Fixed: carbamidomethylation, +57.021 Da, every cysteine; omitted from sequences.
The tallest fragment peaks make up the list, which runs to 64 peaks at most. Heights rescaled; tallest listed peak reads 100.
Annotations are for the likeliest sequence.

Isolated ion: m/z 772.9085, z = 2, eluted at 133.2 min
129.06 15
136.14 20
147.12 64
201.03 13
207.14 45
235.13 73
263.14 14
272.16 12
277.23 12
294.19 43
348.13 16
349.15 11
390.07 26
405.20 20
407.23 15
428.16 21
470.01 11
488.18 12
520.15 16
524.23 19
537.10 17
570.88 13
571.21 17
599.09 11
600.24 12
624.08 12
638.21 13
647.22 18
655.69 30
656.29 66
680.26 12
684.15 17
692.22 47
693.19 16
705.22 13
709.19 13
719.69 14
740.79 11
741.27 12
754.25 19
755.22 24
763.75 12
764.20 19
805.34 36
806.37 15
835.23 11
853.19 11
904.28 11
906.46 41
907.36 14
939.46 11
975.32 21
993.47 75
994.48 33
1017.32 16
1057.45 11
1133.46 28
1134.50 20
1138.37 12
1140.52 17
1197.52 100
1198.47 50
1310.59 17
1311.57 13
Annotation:
ion	m/z
y1-H2O	129.06
immonium Y	136.14
y1	147.12
a2	207.14
b2	235.13
y2	294.19
b3	348.13
b4	405.20
y3	407.23
y4	520.15
a5	524.23
y10^2	570.88
y12^2	656.29
y6	692.22
y6 M+1	693.19
prec-H2O^2	763.75
y7	805.34
y7 M+1	806.37
b8-H2O	835.23
b8	853.19
y8	906.46
y8 M+1	907.36
y9	993.47
y9 M+1	994.48
b11	1138.37
y10	1140.52
y11	1197.52
y11 M+1	1198.47
y12	1310.59
y12 M+1	1311.57
Likeliest peptide: AYLGM[+15.9949]STLGDLIFK
P(correct): 99%
Other contenders: none
Chemical formula: C71H113N15O21S; Calculated monoisotopic mass: 1543.7956 Da; Explained intensity: 64%; Backbone bonds with an ion: 11 of 13; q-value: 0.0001; Protein match: Symplekin (Sympk, Q80X82); Neutral mass: 1543.802 Da

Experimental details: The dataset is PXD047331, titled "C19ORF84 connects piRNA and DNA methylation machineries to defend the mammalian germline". Sample source (organism): Mus musculus. Protein digestion was performed with trypsin. Instrument = Orbitrap Fusion Lumos; fragmentation = HCD. Fragment tolerance: 0.5 m/z.